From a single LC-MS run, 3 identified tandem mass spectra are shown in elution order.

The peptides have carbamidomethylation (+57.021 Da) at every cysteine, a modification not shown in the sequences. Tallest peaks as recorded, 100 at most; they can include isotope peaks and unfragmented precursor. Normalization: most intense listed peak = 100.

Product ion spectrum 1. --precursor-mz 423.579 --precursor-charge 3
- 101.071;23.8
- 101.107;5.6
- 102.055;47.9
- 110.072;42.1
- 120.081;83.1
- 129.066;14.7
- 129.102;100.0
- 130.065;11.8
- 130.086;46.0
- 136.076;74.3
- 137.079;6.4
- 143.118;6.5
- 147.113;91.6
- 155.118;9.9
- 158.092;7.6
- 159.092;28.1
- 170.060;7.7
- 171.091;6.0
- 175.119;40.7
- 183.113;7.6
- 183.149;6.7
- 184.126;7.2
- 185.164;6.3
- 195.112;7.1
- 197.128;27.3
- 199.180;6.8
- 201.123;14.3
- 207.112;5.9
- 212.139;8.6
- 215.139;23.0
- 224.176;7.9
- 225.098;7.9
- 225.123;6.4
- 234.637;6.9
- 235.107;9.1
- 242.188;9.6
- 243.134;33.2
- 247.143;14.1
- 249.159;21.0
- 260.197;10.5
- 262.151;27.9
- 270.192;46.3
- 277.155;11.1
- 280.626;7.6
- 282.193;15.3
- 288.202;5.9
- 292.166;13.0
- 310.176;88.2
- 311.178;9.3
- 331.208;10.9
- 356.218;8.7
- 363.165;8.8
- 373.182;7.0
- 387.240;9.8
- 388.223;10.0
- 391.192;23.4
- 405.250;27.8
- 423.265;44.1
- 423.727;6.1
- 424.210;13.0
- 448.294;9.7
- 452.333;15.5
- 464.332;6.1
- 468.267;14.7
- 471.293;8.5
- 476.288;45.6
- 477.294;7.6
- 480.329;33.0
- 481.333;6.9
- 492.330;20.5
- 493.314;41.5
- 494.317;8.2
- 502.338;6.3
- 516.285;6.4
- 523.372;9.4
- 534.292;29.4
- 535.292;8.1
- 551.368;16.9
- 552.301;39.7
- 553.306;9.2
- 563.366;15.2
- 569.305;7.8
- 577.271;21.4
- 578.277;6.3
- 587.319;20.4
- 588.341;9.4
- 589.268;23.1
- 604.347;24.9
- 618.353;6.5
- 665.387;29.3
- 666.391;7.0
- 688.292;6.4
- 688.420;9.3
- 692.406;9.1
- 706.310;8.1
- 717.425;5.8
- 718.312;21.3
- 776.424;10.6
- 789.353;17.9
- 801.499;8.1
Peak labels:
| m/z | ion |
|---|---|
| 147.113 | y1 +K |
| 310.176 | y2 +Y |
| 552.301 | y4 +EI |
| 665.387 | y5 +L |
| 242.188 | b2 +KL |
| 405.250 | b3 +Y |
| 476.288 | b4 +A |
| 604.347 | b5 +Q |
| 717.425 | b6 +L |
| 129.102 | y1-18 |
| 130.086 | y1-17 |
| 292.166 | y2-18 |
| 534.292 | y4-18 |
| 776.424 | y6-17 |
| 224.176 | b2-18 |
| 387.240 | b3-18 |
| 388.223 | b3-17 |
| 587.319 | b5-17 |
| 101.107 | a1 |
| 448.294 | a4 |
| 356.218 | internal-LEI |
| 363.165 | internal-YAQ |
| 101.071 | Imm-Q |
| 102.055 | Imm-E |
| 136.076 | Imm-Y |
| 137.079 | Imm-Y+i |
| 311.178 | y2+i |
| 477.294 | b4+i |
| 535.292 | y4-18+i |
| 553.306 | y4+i |
| 666.391 | y5+i |
Top hit: KLYAQLEIYK
Confidence in the match: confident, 99%
Modifications: none
Protein match: Metabotropic glycine receptor (Gpr158, Q8C419)
Neutral mass: 1267.715 Da

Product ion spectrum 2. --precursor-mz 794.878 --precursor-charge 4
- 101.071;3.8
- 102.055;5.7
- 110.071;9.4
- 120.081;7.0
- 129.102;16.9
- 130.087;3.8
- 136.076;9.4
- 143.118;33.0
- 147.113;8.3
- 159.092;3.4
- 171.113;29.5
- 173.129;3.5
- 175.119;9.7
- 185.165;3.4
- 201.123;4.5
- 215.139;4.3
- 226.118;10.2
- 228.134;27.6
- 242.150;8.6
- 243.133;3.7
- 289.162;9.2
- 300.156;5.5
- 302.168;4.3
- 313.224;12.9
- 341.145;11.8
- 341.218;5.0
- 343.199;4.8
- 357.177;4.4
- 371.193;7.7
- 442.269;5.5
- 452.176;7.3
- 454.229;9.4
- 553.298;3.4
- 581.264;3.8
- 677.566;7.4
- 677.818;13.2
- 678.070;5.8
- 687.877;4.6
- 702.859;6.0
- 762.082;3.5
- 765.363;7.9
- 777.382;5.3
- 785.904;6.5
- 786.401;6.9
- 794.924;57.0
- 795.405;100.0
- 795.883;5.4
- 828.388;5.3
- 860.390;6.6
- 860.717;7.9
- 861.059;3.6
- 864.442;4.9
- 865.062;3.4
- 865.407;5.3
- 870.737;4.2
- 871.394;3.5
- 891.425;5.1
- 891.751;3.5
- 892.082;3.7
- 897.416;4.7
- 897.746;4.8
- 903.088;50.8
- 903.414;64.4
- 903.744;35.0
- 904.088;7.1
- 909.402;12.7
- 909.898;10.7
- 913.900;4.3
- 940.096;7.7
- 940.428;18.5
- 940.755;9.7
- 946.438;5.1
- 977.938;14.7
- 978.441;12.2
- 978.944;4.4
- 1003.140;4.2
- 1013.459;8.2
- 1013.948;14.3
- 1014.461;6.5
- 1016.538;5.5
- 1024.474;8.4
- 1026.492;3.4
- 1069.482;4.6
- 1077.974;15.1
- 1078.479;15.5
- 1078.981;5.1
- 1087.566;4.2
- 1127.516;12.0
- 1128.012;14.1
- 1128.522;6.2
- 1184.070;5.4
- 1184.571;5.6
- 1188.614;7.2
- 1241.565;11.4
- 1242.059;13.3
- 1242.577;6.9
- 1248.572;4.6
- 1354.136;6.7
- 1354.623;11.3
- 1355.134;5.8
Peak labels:
| m/z | ion |
|---|---|
| 147.113 | y1 +K |
| 765.363 | y6 |
| 864.442 | y7 +V |
| 1024.474 | y8 +C |
| 581.264 | y9^2 +H |
| 1248.572 | y10 +S |
| 909.402 | y15^2 |
| 977.938 | y16^2 +H |
| 1013.459 | y17^2 +A |
| 1077.974 | y18^2 +E |
| 1127.516 | y19^2 +V |
| 1184.070 | y20^2 +L |
| 1241.565 | y21^2 +D |
| 870.737 | y22^3 +Q |
| 1354.136 | y23^2 +P |
| 903.088 | y23^3 |
| 1026.492 | y27^3 |
| 171.113 | b2 +VA |
| 228.134 | b3 +G |
| 341.218 | b4 +L |
| 129.102 | y1-18 |
| 130.087 | y1-17 |
| 1069.482 | y18-17^2 |
| 143.118 | a2 |
| 313.224 | a4 |
| 215.139 | internal-LE-28 |
| 226.118 | internal-PQ |
| 242.150 | internal-AGL |
| 243.133 | internal-LE |
| 300.156 | internal-GLE |
| 341.145 | internal-PQD |
| 357.177 | internal-QDL |
| 371.193 | internal-AGLE |
| 454.229 | internal-PQDL |
| 553.298 | internal-PQDLV |
| 101.071 | Imm-Q |
| 102.055 | Imm-E |
| 110.071 | Imm-H |
| 120.081 | Imm-F |
| 136.076 | Imm-Y |
| 909.898 | y15^2+i |
| 978.441 | y16^2+i |
| 978.944 | y16^2+2i |
| 1078.479 | y18^2+i |
| 1078.981 | y18^2+2i |
| 1128.012 | y19^2+i |
| 1128.522 | y19^2+2i |
| 1184.571 | y20^2+i |
| 1242.059 | y21^2+i |
Top hit: VAGLEPQDLVEAHGTFYTSHCVNTSCRK
Confidence in the match: confident, 99%
Modifications: only the fixed ones
Protein match: NAD-dependent protein deacetylase sirtuin-2 (Sirt2, Q8VDQ8)
Neutral mass: 3175.483 Da

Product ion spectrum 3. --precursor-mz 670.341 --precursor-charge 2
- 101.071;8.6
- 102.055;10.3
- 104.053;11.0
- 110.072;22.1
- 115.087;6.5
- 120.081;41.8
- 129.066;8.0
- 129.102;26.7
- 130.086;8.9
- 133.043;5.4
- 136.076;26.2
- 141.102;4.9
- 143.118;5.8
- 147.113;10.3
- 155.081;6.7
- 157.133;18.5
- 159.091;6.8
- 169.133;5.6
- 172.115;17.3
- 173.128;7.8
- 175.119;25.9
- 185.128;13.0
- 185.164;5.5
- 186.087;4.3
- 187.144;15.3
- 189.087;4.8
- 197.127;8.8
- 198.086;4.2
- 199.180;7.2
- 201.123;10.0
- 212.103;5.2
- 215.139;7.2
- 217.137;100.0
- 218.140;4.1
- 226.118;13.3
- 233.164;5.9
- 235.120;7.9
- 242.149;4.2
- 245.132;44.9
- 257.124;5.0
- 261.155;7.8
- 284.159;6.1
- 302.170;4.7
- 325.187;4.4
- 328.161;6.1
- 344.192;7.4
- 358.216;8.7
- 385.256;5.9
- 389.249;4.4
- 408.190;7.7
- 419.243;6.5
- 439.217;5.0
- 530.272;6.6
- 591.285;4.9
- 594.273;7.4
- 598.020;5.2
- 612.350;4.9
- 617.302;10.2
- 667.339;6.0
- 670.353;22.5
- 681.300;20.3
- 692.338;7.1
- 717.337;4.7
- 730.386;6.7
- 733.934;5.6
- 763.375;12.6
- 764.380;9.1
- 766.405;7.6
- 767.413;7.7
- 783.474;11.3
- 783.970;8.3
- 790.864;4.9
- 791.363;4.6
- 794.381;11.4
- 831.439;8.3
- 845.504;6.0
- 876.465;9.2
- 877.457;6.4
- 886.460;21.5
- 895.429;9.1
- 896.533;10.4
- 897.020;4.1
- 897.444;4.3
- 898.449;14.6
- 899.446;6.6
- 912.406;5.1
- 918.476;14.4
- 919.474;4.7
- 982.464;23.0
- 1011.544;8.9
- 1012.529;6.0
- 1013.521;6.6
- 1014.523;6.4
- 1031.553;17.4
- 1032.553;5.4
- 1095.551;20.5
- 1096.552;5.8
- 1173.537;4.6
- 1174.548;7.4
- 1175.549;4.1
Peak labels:
| m/z | ion |
|---|---|
| 147.113 | y1 +K |
| 261.155 | y3 +GG |
| 408.190 | y4 +M(+15.99) |
| 594.273 | y5 +W |
| 681.300 | y6 +S |
| 794.381 | y7 +I |
| 895.429 | y8 +T |
| 982.464 | y9 +S |
| 1095.551 | y10 +L |
| 245.132 | b2 +MI |
| 358.216 | b3 +L |
| 129.102 | y1-18 |
| 130.086 | y1-17 |
| 344.192 | y4-64 |
| 530.272 | y5-64 |
| 617.302 | y6-64 |
| 730.386 | y7-64 |
| 831.439 | y8-64 |
| 439.217 | y8-18^2 |
| 1031.553 | y10-64 |
| 217.137 | a2 |
| 284.159 | internal-LST-18 |
| 302.170 | internal-LST |
| 104.053 | Imm-M |
| 159.091 | Imm-W |
| 218.140 | a2+i |
| 1032.553 | y10-64+i |
| 1096.552 | y10+i |
Top hit: MILSTISWM(+15.99)GGK
Confidence in the match: confident, 99%
Modifications: oxidation on M9
Protein match: Cell cycle control protein 50A (Tmem30a, Q8VEK0)
Neutral mass: 1338.667 Da

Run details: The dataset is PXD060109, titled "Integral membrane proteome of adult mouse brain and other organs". The sample analysed here came from Mus musculus. Membrane preparations extracted with 100 mM Na2CO3 pH 11, pellets solubilized in ComplexioLyte91, short SDS-PAGE, in-gel tryptic digestion; nanoLC C18 reversed-phase, LTQ Orbitrap XL (also Q Exactive HF-X), label-free quantification. Conditions of this sample: genotype: wild type; material: forebrain; extract: integral membrane fraction (carbonate-extracted); time: adult. The proteins had been digested by trypsin.